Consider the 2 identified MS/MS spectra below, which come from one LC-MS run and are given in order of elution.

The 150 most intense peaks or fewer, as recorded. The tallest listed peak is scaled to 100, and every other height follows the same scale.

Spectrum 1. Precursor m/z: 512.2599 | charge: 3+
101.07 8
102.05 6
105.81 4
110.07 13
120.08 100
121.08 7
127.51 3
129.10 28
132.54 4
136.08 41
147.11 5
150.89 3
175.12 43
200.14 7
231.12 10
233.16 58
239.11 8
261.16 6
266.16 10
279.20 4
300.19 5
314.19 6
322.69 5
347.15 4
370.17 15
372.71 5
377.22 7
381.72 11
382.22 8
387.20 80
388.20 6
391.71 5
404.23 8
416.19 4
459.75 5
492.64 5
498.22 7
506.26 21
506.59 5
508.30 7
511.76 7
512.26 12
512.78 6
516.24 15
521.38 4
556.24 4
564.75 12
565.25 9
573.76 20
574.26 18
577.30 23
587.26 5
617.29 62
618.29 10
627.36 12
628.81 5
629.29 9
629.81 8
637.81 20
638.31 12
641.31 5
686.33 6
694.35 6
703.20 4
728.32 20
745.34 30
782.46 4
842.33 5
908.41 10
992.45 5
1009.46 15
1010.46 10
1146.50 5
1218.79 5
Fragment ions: {"175.12": "y1 +R", "387.20": "y3 +PD", "516.24": "y4 +E", "617.29": "y5 +T", "745.34": "y6 +Q", "908.41": "y7 +Y", "1009.46": "y8 +T", "1146.50": "y9 +H", "573.76": "y9++", "637.81": "y10++ +K", "694.35": "y11++ +I", "261.16": "b2 +FI", "627.36": "b5 +KHT", "314.19": "b5++", "459.75": "b7++ +YQ", "370.17": "y3-NH3", "498.22": "y4-H2O", "728.32": "y6-NH3", "992.45": "y8-NH3", "564.75": "y9-H2O++", "628.81": "y10-H2O++", "629.29": "y10-NH3++", "508.30": "b4-H2O", "233.16": "a2", "506.26": "precursor-H2O+++", "512.26": "precursor+++", "239.11": "internal-HT", "266.16": "internal-KH", "101.07": "immonium Q", "102.05": "immonium E", "110.07": "immonium H", "120.08": "immonium F", "136.08": "immonium Y", "121.08": "immonium F iso1", "388.20": "y3 iso1", "506.59": "precursor-H2O+++ iso1", "565.25": "y9-H2O++ iso1", "574.26": "y9++ iso1", "618.29": "y5 iso1", "638.31": "y10++ iso1", "1010.46": "y8 iso1"}
Interpretation: FIKHTYQTEPDR (confidence 0.99)
Monoisotopic mass: 1533.7576 Da; Precursor neutral mass: 1533.758 Da

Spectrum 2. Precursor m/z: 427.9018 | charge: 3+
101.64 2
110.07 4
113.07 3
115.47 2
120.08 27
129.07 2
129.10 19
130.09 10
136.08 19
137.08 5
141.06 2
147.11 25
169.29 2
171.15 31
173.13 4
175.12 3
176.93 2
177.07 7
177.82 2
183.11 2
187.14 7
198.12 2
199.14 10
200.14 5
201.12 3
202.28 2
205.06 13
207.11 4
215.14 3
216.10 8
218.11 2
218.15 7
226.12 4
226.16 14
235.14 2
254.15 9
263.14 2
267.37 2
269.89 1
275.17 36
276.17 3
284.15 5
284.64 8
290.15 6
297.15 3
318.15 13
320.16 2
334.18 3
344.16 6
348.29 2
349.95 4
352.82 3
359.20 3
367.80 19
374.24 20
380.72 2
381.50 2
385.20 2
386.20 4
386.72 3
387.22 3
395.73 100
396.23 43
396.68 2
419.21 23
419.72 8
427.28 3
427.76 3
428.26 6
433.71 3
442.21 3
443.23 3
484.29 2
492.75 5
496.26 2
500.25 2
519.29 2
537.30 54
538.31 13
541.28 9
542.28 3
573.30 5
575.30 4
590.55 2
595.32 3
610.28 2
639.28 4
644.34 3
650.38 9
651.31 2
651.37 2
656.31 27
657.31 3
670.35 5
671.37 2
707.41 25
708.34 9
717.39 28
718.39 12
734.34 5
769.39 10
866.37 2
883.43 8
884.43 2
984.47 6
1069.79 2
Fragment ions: {"147.11": "y1 +K", "218.15": "y2 +A", "275.17": "y3 +G", "374.24": "y4 +V", "537.30": "y5 +Y", "650.38": "y6 +I", "707.41": "y7 +G", "575.30": "b5", "129.10": "y1-H2O", "130.09": "y1-NH3", "200.14": "y2-H2O", "201.12": "y2-NH3", "419.21": "y8-NH3++", "254.15": "b3-H2O", "318.15": "internal-M[Oxidation]GI", "320.16": "internal-YVG", "334.18": "internal-GIY", "136.08": "immonium Y", "137.08": "immonium Y iso1", "276.17": "y3 iso1", "419.72": "y8-NH3++ iso1", "538.31": "y5 iso1"}
Interpretation: AVTRM[Oxidation]GIYVGAK (confidence 0.90)
Monoisotopic mass: 1280.6911 Da; Precursor neutral mass: 1280.684 Da

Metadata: The sample under study is from Homo sapiens. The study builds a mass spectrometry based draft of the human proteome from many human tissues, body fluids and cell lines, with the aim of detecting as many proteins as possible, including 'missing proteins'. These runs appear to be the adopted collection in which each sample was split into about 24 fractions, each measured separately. Protease: trypsin. The fragments were produced by HCD.